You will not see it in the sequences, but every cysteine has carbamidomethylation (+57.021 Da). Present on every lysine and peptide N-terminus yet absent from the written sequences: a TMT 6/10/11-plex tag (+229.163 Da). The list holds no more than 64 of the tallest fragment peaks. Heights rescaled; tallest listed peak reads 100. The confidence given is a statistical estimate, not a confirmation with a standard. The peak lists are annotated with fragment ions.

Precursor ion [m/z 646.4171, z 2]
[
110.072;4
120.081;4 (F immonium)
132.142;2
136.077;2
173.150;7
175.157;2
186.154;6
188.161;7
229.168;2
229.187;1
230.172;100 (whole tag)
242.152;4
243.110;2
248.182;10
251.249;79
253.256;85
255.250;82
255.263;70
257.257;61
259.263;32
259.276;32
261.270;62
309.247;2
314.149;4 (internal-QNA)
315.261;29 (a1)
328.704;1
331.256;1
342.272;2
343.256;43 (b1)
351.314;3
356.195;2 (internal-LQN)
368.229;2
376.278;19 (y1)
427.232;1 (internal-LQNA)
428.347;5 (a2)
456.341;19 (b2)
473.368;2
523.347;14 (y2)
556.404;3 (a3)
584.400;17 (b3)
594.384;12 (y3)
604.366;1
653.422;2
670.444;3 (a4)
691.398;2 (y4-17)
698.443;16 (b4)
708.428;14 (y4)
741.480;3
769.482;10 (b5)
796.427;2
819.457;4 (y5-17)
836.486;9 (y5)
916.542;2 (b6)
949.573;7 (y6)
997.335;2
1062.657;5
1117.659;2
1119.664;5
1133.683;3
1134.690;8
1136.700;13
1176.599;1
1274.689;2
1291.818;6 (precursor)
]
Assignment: LLQNAFK (0.99)
Modifications: only the fixed ones
Formula: C55[13C]8H104N12[15N]2O14
Mass error: +10.1 ppm
Matched intensity: 36%
Bonds covered: 6 of 6
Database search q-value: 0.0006
Source protein: Microtubule-associated protein RP/EB family member 1 (MGAL_10B003077, A0A8B6D1I6)
Position in protein: 77-83
Neutral mass: 1290.820 Da
Order not shown by the fragments: none

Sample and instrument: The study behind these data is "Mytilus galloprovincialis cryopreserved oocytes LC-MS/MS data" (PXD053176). Sampled organism(s): Mytilus galloprovincialis. Sample details: material: oocytes; multiplexed conditions: seawater control, DMSO 1.5 M, ethylene glycol 1.5 M, each cryoprotectant with flash freezing or monitored slow freezing; fraction: 8. The protease used was trypsin. Data were collected on LTQ Orbitrap Elite.